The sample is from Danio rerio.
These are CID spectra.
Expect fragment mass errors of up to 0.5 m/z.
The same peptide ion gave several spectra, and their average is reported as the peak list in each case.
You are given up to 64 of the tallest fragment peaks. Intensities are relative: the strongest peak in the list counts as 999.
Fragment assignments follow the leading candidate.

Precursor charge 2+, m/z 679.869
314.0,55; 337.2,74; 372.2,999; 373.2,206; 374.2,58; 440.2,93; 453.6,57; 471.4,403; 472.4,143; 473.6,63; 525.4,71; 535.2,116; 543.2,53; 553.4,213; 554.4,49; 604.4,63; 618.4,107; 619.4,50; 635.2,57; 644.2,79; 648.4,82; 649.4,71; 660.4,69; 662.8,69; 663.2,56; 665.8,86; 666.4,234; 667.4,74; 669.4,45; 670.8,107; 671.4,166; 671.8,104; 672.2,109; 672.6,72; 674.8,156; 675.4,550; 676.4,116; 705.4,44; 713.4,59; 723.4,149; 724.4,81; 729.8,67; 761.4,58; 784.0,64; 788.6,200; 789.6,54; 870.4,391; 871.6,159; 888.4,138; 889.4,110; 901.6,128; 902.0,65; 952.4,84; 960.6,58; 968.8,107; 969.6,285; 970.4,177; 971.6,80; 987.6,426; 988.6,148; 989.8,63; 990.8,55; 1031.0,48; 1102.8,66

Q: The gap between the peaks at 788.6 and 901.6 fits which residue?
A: Gap: 113.0 | Match: leucine or isoleucine (L/I) | Residue mass: 113.1

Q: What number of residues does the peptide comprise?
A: It has 12 residues.

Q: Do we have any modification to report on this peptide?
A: No modification to report.

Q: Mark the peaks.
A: y3 at 372.2, y3 isotope at 373.2, b4-18 at 440.2, y4 at 471.4, y4 isotope at 472.4, b5-18 at 553.4, y5 at 618.4, y5 isotope at 619.4, b6-18 at 666.4, parent-18^2+ at 670.8, y6 at 675.4, y6 isotope at 676.4, a7 at 713.4, b7-18 at 723.4, y7 at 788.6, y7 isotope at 789.6, b8-18 at 870.4, b8-18 isotope at 871.6, b8 at 888.4, y8 at 901.6, b9-18 at 969.6, b9-18 isotope at 970.4, b9 at 987.6, b9 isotope at 988.6

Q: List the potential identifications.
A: EQAEILGFVPQK
Reliability: confident, 99%

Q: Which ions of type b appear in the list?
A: b8 and b9.